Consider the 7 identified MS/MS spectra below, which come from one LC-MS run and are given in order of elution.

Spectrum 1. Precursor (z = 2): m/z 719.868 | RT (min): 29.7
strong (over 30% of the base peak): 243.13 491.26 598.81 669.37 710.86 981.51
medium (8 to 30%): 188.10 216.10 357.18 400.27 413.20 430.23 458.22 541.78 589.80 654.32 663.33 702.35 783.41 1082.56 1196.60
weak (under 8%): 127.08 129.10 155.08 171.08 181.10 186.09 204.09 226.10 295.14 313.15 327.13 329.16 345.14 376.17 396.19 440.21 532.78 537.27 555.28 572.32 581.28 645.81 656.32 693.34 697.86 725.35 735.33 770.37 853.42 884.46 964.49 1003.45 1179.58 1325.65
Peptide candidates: {"IENTPTNPGDRPK": "99%"}
Marked peaks: 981.51 y9; 669.37 y6; 710.86 parent-18^2; 491.26 y9^2; 243.13 b2; 598.81 y11^2; 458.22 b4; 357.18 b3; 663.33 y12^2; 1196.60 y11; 589.80 y11-18^2; 541.78 y10^2; 216.10 int NT; 400.27 y3; 1082.56 y10; 654.32 y12-18^2; 188.10 int NT-28; 783.41 y7; 430.23 a4; 884.46 y8; 440.21 b4-18; 313.15 int NTP; 964.49 y9-17; 345.14 int ENT; 532.78 y10-18^2; 770.37 b7; 327.13 int ENT-18; 572.32 y5; 1179.58 y11-17; 295.14 int NTP-18; 1325.65 y12; 155.08 int PG; 656.32 b6; 555.28 b5; 129.10 y1-18; 537.27 b5-18

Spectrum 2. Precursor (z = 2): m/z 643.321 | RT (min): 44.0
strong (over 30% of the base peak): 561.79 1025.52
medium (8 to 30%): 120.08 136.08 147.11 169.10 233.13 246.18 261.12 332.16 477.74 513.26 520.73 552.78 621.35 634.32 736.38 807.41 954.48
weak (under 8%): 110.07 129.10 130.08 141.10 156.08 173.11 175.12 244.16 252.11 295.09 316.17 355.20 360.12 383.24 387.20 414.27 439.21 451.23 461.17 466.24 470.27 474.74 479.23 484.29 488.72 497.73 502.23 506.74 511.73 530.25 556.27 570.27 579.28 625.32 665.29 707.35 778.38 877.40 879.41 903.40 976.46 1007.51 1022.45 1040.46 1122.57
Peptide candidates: {"YPAFADHTHVK": "99%"}
Marked peaks: 561.79 y10^2; 1025.52 y9; 954.48 y8; 261.12 b2; 136.08 imm. Y; 233.13 a2; 807.41 y7; 634.32 parent-18^2; 332.16 b3; 120.08 imm. F; 552.78 y10-18^2; 513.26 y9^2; 520.73 b9^2; 621.35 y5; 477.74 y8^2; 169.10 int PA; 246.18 y2; 736.38 y6; 1122.57 y10; 451.23 a4; 316.17 int PAF; 129.10 y1-18; 383.24 y3; 110.07 imm. H; 484.29 y4; 570.27 b10^2; 141.10 int PA-28; 1040.46 b9; 1022.45 b9-18; 511.73 b9-18^2; 665.29 b6; 479.23 b4; 903.40 b8; 1007.51 y9-18; 502.23 int PAFAD; 387.20 int PAFA

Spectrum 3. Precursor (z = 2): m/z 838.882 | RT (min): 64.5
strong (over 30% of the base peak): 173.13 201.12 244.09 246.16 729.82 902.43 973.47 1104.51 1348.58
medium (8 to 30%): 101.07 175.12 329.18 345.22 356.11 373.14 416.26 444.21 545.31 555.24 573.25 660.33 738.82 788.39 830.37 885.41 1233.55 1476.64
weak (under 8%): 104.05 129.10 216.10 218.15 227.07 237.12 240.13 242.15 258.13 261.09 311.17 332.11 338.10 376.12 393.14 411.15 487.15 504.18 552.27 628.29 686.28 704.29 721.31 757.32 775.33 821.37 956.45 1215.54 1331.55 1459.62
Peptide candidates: {"SLQDEMANQDEAVAR": "99%"}
Marked peaks: 973.47 y9; 902.43 y8; 1104.51 y10; 1348.58 y12; 173.13 a2; 246.16 y2; 729.82 y13-18^2; 201.12 b2; 244.09 int QD; 1233.55 y11; 660.33 y6; 788.39 y7; 101.07 imm. Q; 573.25 b5; 329.18 b3; 373.14 int QDE; 444.21 b4; 416.26 y4; 345.22 y3; 738.82 y13^2; 175.12 y1; 555.24 b5-18; 1476.64 y13; 830.37 parent-17^2; 885.41 y8-17; 704.29 b6; 1459.62 y13-17; 956.45 y9-17; 775.33 b7; 1331.55 y12-17; 686.28 b6-18; 242.15 int LQ; 1215.54 y11-18; 504.18 int QDEM; 757.32 b7-18; 376.12 int DEM; 311.17 b3-18; 216.10 int QD-28; 261.09 int EM; 104.05 imm. M

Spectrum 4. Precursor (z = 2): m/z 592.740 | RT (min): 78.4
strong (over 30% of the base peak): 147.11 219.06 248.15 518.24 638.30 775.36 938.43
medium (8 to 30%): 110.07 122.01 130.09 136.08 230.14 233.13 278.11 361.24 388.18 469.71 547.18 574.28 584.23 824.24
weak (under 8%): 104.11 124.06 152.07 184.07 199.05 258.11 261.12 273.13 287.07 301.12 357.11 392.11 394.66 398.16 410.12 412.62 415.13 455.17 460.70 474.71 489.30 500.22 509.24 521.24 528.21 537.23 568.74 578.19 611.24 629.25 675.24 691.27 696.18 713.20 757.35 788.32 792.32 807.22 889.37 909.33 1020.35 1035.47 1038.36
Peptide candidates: {"C(+45.99)PYHC(+45.99)QLTK": "99%"}
Marked peaks: 518.24 y8^2; 775.36 y6; 219.06 a2; 147.11 y1; 638.30 y5; 136.08 imm. Y; 469.71 y7^2; 388.18 y6^2; 584.23 parent-17^2; 130.09 y1-17; 824.24 b6; 110.07 imm. H; 547.18 b4; 122.01 a1; 361.24 y3; 412.62 b6^2; 509.24 y8-18^2; 489.30 y4; 528.21 int HC(+45.99)QL; 1035.47 y8; 410.12 b3; 1020.35 b8-18; 392.11 b3-18; 696.18 b5; 1038.36 b8; 788.32 int PYHC(+45.99)QL; 675.24 int PYHC(+45.99)Q; 578.19 int YHC(+45.99)Q; 757.35 y6-18

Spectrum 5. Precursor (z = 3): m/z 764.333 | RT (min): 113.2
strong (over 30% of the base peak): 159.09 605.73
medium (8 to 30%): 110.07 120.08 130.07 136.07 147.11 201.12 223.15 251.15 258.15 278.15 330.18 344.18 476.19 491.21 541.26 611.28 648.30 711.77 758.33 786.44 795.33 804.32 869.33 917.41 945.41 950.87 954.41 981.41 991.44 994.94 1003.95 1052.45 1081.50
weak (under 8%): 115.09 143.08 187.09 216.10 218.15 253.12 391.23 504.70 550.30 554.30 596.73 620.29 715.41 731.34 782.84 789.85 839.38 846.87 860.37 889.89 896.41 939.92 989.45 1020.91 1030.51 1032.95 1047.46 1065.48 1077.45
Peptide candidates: {"DIDKNFEEFTAWM(+15.99)TDEQR": "90%"}
Marked peaks: 159.09 imm. W; 981.41 y7; 120.08 imm. F; 648.30 y5; 795.33 y6; 758.33 parent-18^3; 201.12 a2; 991.44 b8; 491.21 y7^2; 1052.45 y8; 611.28 b10-18^2; 731.34 y6-64

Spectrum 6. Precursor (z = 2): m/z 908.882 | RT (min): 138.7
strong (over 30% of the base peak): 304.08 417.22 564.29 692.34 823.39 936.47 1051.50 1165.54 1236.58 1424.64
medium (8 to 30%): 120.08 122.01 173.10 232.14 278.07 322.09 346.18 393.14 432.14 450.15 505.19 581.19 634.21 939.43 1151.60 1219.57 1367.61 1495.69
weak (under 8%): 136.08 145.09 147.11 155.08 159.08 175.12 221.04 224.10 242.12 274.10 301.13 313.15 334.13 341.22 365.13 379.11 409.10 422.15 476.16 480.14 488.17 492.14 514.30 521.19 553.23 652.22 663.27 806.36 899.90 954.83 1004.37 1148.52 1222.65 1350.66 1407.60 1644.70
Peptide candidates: {"ATC(+45.99)AGMANDLMQFANGR": "99%"}
Marked peaks: 1236.58 y11; 1165.54 y10; 1424.64 y13; 823.39 y7; 692.34 y6; 1051.50 y9; 564.29 y5; 304.08 b3-18; 936.47 y8; 417.22 y4; 1367.61 y12; 346.18 y3; 450.15 b5; 120.08 imm. F; 322.09 b3; 232.14 y2; 1495.69 y14; 581.19 b6; 173.10 b2; 432.14 b5-18; 1219.57 y11-17; 634.21 b7-18; 1148.52 y10-17; 1407.60 y13-17; 155.08 b2-18; 175.12 y1; 652.22 b7; 409.10 int C(+45.99)AGM; 379.11 int TC(+45.99)AG; 221.04 int C(+45.99)A; 806.36 y7-17; 422.15 a5

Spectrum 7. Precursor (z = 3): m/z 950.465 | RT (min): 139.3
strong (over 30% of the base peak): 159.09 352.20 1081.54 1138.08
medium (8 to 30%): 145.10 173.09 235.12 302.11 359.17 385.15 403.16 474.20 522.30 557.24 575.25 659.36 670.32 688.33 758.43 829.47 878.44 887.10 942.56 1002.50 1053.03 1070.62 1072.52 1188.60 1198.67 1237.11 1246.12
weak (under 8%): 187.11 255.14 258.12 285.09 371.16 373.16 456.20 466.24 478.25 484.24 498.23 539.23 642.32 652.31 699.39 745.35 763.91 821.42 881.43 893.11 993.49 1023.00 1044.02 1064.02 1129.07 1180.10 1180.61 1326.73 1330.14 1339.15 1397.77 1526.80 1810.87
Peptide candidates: {"TAWDTLGTTFNDEAQQQLAVHGLPHV": "99%"}
Marked peaks: 1081.54 y20^2; 159.09 imm. W; 352.20 y3; 1138.08 y21^2; 659.36 y6; 1002.50 y18^2; 1246.12 y23^2; 1053.03 y19^2; 1188.60 y22^2; 1072.52 y20-18^2; 302.11 int WD; 474.20 b4; 522.30 y5; 173.09 b2; 145.10 a2; 829.47 y8; 403.16 int WDT; 575.25 b5; 878.44 y16^2; 557.24 b5-18; 670.32 b6-18; 758.43 y7; 942.56 y9; 1237.11 y23-18^2; 385.15 int WDT-18; 1198.67 y11; 235.12 int PH; 688.33 b6; 1070.62 y10; 1129.07 y21-18^2; 255.14 y2; 1339.15 y24^2; 1397.77 y13; 1326.73 y12; 821.42 y15^2; 893.11 y24^3; 763.91 y14^2; 258.12 int AW; 993.49 y18-18^2; 699.39 y13^2; 1044.02 y19-18^2; 1180.10 y22-17^2; 745.35 b7; 1330.14 y24-18^2; 1526.80 y14

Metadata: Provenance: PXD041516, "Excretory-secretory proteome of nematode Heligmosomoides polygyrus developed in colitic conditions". This one is from Heligmosomoides polygyrus bakeri. Experimental condition: material: excretory-secretory products; time: L4 stage (6 days post infection). Digested with trypsin. MS used: LTQ Orbitrap Elite.